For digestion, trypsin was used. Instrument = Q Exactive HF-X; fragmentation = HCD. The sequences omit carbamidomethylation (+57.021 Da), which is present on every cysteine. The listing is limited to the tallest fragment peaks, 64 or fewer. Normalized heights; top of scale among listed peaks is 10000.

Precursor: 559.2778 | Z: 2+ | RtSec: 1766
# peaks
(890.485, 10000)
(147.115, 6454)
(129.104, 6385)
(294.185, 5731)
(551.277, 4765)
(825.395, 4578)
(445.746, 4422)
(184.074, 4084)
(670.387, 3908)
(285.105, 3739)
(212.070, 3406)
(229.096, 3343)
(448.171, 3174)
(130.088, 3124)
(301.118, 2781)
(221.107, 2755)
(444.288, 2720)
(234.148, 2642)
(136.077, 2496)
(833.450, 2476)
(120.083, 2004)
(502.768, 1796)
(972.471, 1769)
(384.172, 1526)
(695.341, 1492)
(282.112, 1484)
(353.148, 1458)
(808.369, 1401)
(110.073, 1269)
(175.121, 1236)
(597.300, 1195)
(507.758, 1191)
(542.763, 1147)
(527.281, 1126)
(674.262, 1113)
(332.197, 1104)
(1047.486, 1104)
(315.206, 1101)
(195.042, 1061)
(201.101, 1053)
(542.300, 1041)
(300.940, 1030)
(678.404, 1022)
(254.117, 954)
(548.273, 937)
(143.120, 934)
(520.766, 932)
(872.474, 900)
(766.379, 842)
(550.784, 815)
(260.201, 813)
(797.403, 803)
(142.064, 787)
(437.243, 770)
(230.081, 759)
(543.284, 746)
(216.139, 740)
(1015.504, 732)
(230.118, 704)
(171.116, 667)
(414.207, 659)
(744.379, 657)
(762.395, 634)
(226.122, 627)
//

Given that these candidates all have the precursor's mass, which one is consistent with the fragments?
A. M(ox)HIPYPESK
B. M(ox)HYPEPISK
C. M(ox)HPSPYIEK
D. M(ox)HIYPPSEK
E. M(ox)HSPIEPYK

Option: B; peptide: M(ox)HYPEPISK. Ion matches (b and y): 4 for A, 8 for B, 3 for C, 3 for D and 4 for E.

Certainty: 0.99
Explained peaks: immonium H 110.073; y(1)-H2O 129.104; y(1)-NH3 130.088; immonium Y 136.077; y(1) 147.115; y(2)-H2O 216.139; b(2)-CH4SO 221.107; y(2) 234.148; b(2) 285.105; b(3)-CH4SO 384.172; internal PEPI 437.243; y(4) 444.288; b(3) 448.171; parent-CH4SO++ 527.281; y(6) 670.387; b(5) 674.262; y(7) 833.450
Likely co-fragmented peptide: NNPDRVEFK, 2+, precursor 559.79. Ions: b(2) 229.096; y(2) 294.185; y(5) 678.404; b(7) 825.395; y(7) 890.485; b(8) 972.471